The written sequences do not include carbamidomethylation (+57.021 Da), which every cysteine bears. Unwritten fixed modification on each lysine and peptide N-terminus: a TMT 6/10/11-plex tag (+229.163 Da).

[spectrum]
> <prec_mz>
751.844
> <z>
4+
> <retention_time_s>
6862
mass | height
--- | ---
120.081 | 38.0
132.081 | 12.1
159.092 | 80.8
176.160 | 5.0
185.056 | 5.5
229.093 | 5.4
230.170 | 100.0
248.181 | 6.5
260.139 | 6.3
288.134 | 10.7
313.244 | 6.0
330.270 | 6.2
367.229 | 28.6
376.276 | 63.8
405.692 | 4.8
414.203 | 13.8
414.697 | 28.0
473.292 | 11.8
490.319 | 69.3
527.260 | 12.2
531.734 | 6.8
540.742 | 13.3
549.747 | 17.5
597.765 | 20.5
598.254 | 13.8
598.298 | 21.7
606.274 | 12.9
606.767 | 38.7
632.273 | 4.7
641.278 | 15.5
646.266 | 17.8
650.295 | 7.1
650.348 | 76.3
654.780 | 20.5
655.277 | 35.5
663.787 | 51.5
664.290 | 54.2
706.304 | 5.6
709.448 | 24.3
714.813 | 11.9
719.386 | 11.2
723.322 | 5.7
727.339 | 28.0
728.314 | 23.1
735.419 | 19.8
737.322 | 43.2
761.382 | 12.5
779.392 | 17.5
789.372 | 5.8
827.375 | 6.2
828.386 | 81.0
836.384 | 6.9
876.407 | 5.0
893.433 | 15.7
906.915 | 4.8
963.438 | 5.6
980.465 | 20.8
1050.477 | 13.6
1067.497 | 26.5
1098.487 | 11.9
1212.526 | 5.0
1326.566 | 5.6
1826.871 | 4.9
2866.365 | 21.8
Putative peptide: HCAEM(ox)SSNNNFLTWSSNECNK
Est. probability: 90%
PTMs: oxidation on M5
Monoisotopic mass: 3003.3315 Da
Matched intensity: 48%
Marked peaks: y1 at 376.28 | y2 at 490.32 | y3 at 650.35 | y4 at 779.39 | y5 at 893.43 | y6 at 980.47 | y7 at 1067.50 | b1 at 367.23 | b2 at 527.26 | b3 at 598.30 | b4 at 727.34 | y2-NH3 at 473.29 | y4-H2O at 761.38 | y5-NH3 at 876.41 | y6-NH3 at 963.44 | y7-NH3 at 1050.48 | b8-CH4SO at 1098.49 | b9-CH4SO at 1212.53 | b10-CH4SO at 1326.57 | imm. F at 120.08 | imm. W at 159.09 | intact tag at 230.17

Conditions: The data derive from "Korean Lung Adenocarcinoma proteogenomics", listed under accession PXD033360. Sampled organism(s): Homo sapiens. Recorded for this sample: material: lung tissue; clinical group: never-smoker lung adenocarcinoma without EGFR or ALK alteration; extract: tryptic peptides, high-pH reversed-phase fraction, global proteome; fraction: 8. Digestion enzyme: trypsin. The peptide ions were fragmented by HCD; the mass spectrometer was Q Exactive.